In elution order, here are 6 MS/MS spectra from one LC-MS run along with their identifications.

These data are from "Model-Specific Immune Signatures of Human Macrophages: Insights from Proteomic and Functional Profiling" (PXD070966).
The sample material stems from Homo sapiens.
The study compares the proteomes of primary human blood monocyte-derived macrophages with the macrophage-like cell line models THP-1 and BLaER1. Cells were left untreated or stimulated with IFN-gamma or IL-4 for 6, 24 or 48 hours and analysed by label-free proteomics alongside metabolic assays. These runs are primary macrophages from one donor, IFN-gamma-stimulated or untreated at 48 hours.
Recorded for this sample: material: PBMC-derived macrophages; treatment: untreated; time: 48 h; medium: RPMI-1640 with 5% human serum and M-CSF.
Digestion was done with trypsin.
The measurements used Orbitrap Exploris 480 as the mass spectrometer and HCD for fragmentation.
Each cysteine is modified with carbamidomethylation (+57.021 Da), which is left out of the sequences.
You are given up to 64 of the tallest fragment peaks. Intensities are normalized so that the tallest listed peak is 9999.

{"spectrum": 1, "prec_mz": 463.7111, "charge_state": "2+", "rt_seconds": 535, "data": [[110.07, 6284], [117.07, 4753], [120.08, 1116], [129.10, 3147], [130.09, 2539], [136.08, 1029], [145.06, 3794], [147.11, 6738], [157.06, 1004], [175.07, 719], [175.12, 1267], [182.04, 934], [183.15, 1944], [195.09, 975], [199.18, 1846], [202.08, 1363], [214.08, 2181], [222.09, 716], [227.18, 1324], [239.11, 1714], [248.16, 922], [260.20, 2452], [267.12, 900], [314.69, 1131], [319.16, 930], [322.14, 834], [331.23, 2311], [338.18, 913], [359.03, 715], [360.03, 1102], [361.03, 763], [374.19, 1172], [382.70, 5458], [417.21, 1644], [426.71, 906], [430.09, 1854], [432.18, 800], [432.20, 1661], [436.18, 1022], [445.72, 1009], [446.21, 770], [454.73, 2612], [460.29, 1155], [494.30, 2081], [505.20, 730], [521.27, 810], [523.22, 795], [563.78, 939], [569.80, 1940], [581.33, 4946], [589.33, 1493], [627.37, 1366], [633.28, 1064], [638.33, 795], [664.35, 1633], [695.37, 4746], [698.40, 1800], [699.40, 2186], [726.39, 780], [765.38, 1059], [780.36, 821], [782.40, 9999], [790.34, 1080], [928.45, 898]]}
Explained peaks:
147.11  y1 +K
248.16  y2 +T
664.35  y6
129.10  y1-H2O
130.09  y1-NH3
Plausible peptides: {"DM(ox)SSELTK": "90%"}
PTMs: oxidation on M2; Calculated monoisotopic mass: 925.4063 Da; Source protein: Engulfment and cell motility protein 2 (ELMO2, Q96JJ3); Neutral mass: 925.408 Da; Residues the ladder does not order: D1-M2, S3-L6
Probably co-isolated: GSSNSYAIK (2+, m/z 463.73): b2 145.06, y2 260.20, y3 331.23, y4 494.30, y5 581.33, y6 695.37, b8 780.36, y7 782.40

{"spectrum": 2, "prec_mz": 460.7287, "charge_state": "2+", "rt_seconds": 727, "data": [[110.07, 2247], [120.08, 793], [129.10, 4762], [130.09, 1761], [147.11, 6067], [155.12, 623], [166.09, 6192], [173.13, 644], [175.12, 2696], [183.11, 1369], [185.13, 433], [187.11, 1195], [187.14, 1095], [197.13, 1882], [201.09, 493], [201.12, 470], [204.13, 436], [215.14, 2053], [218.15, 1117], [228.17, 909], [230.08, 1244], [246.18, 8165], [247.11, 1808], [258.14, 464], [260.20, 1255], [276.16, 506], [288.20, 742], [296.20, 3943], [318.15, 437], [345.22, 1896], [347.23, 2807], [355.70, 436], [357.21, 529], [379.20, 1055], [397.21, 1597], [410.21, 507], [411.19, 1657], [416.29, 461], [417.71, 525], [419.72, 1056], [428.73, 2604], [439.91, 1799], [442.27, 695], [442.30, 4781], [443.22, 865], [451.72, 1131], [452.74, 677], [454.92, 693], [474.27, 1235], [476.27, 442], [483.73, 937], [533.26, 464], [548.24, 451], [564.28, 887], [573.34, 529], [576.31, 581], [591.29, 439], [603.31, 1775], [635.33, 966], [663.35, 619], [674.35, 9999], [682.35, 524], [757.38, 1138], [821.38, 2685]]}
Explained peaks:
175.12  y1 +R
288.20  y2 +L
345.22  y3 +G
474.27  y4 +E
603.31  y5 +E
674.35  y6 +A
821.38  y7 +M(ox)
411.19  y7++
247.11  b2 +VM(ox)
318.15  b3 +A
757.38  y7-CH4SO
379.20  y7-CH4SO++
183.11  b2-CH4SO
428.73  precursor-CH4SO++
451.72  precursor-H2O++
Plausible peptides: {"VM(ox)AEEGLR": "99%"}
PTMs: oxidation on M2; Calculated monoisotopic mass: 919.4433 Da; Source protein: Phosphatidylserine lipase ABHD16A (ABHD16A, O95870); Neutral mass: 919.443 Da; Residues the ladder does not order: none

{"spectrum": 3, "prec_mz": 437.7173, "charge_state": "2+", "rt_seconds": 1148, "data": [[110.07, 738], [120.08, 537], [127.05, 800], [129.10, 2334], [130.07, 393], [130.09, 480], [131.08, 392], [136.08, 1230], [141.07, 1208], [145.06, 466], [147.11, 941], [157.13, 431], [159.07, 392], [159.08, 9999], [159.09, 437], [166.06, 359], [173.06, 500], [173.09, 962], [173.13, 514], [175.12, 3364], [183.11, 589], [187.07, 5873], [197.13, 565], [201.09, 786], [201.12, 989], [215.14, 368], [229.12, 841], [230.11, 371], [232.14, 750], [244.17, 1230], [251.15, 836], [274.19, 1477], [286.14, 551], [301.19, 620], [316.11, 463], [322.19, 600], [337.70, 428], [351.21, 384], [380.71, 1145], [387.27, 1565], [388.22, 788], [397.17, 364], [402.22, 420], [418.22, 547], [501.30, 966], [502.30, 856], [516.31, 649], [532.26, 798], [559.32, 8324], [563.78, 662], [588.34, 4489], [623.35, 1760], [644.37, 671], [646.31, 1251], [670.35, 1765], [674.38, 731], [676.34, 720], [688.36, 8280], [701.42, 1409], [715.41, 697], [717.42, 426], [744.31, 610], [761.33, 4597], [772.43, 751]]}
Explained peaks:
175.12  y1 +R
274.19  y2 +V
387.27  y3 +L
502.30  y4 +D
559.32  y5 +G
688.36  y6 +E
187.07  b2 +DA
316.11  b3 +E
670.35  y6-H2O
159.08  a2
145.06  GD-CO internal
173.06  GD internal
173.09  AE-CO internal
201.09  AE internal
201.12  DL-CO internal
229.12  DL internal
286.14  GDL internal
Plausible peptides: {"DAEGDLVR": "99%"}
PTMs: none; Calculated monoisotopic mass: 873.4192 Da; Source protein: Neutrophil cytosol factor 4 (NCF4, Q15080); Neutral mass: 873.420 Da; Residues the ladder does not order: D1-A2

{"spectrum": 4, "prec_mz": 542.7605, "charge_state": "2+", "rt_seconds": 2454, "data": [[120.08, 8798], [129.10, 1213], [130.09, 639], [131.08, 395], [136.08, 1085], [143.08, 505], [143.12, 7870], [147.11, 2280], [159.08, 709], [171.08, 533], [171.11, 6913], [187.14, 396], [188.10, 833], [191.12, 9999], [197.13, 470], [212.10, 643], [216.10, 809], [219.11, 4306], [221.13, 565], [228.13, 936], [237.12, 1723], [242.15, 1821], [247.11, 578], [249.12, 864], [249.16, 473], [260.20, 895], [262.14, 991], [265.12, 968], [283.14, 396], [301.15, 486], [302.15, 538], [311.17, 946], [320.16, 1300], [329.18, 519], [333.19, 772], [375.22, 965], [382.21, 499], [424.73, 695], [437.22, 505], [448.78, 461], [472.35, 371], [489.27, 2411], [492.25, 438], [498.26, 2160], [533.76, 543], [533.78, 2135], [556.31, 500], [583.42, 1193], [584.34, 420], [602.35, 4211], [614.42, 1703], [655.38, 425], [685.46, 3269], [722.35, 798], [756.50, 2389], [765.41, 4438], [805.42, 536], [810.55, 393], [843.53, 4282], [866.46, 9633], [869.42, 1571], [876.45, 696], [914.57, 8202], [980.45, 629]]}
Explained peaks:
147.11  y1 +K
333.19  y2 +W
722.35  y5 +M(ox)EI
869.42  y6 +F
216.10  b2 +NT
129.10  y1-H2O
130.09  y1-NH3
805.42  y6-CH4SO
188.10  a2
533.76  precursor-H2O++
120.08  imm F
Plausible peptides: {"NTFM(ox)EIWK": "90%"}
PTMs: oxidation on M4; Calculated monoisotopic mass: 1083.5059 Da; Source protein: Adenosine deaminase 2 (ADA2, Q9NZK5); Neutral mass: 1083.506 Da; Residues the ladder does not order: N1-T2, M4-I6
Probably co-isolated: AVASAAAALVLK (2+, m/z 542.84): b2 171.11, b3 242.15, y2 260.20, b4 329.18, y4 472.35, y6 614.42, y7 685.46, y8 756.50, y9 843.53, y10 914.57

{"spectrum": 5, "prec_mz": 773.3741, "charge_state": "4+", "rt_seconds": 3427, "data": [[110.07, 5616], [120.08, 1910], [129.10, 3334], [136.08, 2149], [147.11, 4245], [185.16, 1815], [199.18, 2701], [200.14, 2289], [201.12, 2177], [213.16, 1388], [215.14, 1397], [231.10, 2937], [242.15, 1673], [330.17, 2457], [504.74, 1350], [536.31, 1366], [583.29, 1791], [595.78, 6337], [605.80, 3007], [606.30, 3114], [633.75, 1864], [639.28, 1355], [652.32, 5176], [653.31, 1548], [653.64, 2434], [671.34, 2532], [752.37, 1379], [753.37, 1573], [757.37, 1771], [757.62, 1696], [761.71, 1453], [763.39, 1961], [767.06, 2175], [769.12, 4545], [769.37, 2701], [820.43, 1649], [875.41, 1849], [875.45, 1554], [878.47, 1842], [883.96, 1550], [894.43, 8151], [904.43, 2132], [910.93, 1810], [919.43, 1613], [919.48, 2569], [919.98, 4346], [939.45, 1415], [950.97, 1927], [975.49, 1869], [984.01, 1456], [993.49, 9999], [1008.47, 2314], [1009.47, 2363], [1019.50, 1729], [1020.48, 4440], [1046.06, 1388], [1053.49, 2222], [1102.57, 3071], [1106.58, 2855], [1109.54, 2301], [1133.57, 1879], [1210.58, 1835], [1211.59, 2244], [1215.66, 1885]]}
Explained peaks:
147.11  y1 +K
919.43  y8
1020.48  y9 +T
1133.57  y10 +L
671.34  y12++ +AH
894.43  y16++
950.97  y17++ +L
1019.50  y18++ +H
1053.49  b9
595.78  b10++ +H
652.32  b11++ +L
875.41  b15++
910.93  b16++ +A
653.31  b17+++ +H
129.10  y1-H2O
200.14  y2-H2O
201.12  y2-NH3
757.37  precursor-CH4SO++++
769.12  precursor-NH3++++
330.17  LTD internal
110.07  imm H
120.08  imm F
136.08  imm Y
653.64  b17+++ iso1
757.62  precursor-CH4SO++++ iso1
769.37  precursor-NH3++++ iso1
Plausible peptides: {"KM(ox)DEYVASLHLPSFDAHLTELTDDQAK": "90%"}
PTMs: oxidation on M2; Calculated monoisotopic mass: 3089.4652 Da; Source protein: S-adenosylhomocysteine hydrolase-like protein 1 (AHCYL1, O43865); Neutral mass: 3089.467 Da; Residues the ladder does not order: K1-L9, P12-D15, E20-A26

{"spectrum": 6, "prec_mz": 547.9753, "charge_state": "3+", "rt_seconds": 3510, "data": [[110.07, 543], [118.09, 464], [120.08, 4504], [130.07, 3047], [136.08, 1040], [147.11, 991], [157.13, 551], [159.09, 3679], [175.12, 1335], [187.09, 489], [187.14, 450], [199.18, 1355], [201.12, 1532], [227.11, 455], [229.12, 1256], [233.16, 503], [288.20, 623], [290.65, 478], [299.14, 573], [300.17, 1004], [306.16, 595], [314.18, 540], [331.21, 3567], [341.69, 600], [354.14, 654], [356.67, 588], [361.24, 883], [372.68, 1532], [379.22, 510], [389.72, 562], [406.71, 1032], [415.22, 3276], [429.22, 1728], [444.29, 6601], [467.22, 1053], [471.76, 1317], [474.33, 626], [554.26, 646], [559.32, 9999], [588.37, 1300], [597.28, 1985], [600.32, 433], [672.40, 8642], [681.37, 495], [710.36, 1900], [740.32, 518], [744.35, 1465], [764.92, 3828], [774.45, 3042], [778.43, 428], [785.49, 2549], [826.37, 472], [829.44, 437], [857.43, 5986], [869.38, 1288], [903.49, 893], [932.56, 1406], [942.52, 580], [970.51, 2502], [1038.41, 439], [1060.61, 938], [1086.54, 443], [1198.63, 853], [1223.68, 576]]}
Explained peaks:
175.12  y1 +R
331.21  y3 +GV
444.29  y4 +L
559.32  y5 +D
672.40  y6 +L
785.49  y7 +L
932.56  y8 +F
1060.61  y9 +Q
1223.68  y10 +Y
764.92  y13++ +PAH
710.36  b6
857.43  b7 +F
429.22  b7++
970.51  b8 +L
1198.63  b10 +LD
314.18  y3-NH3
829.44  a7
942.52  a8
201.12  LD-CO internal
229.12  LD internal
306.16  PAH internal
597.28  PAHYQ internal
744.35  PAHYQF internal
110.07  imm H
120.08  imm F
136.08  imm Y
Plausible peptides: {"LPAHYQFLLDLGVR": "99%"}
PTMs: none; Calculated monoisotopic mass: 1640.9039 Da; Source protein: Dual specificity protein phosphatase 23 (DUSP23, Q9BVJ7); Neutral mass: 1640.904 Da; Residues the ladder does not order: P2-H4, G12-V13
Probably co-isolated: TDHLSWEWNLTIK (3+, m/z 548.28): y1 147.11, b3 354.14, y3 361.24, b4 467.22, y4 474.33, b5 554.26, y5 588.37, y6 774.45, b7 869.38, y7 903.49